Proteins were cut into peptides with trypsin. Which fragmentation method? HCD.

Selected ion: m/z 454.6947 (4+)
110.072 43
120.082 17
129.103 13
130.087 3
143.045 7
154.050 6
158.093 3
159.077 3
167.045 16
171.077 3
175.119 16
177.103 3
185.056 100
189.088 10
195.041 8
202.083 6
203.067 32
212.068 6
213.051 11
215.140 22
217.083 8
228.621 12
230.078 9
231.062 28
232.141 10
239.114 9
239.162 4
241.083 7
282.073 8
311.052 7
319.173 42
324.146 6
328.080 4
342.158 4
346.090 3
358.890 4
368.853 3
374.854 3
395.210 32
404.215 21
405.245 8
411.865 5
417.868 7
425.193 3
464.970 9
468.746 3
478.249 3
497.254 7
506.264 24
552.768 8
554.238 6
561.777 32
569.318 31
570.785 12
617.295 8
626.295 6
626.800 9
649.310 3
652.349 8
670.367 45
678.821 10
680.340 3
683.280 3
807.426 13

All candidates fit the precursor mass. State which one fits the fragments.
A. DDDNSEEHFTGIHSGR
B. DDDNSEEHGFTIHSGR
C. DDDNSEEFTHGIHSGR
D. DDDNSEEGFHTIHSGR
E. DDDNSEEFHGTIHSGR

Answer: D, DDDNSEEGFHTIHSGR. Matches among the b and y ions: 10 for A, 11 for B, 10 for C, 13 for D and 11 for E.

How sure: almost certain
Assigned peaks:
* 110.07 = immonium H
* 120.08 = immonium F
* 158.09 = y1-NH3
* 175.12 = y1
* 189.09 = int SE-CO
* 202.08 = int NS
* 203.07 = a2
* 213.05 = b2-H2O
* 215.14 = int TI
* 217.08 = int SE
* 228.62 = y4++
* 230.08 = int DN
* 231.06 = b2
* 232.14 = y2
* 239.11 = int HT
* 319.17 = y3
* 328.08 = b3-H2O
* 342.16 = int GFH
* 346.09 = b3
* 395.21 = y7-H2O++
* 404.22 = y7++
* 468.75 = y8-H2O++
* 497.25 = y9-H2O++
* 506.26 = y9++
* 561.78 = y10-H2O++
* 569.32 = y5
* 570.79 = y10++
* 626.30 = y11-H2O++
* 626.80 = y11-NH3++
* 652.35 = y6-H2O
* 670.37 = y6
* 678.82 = y12++
* 807.43 = y7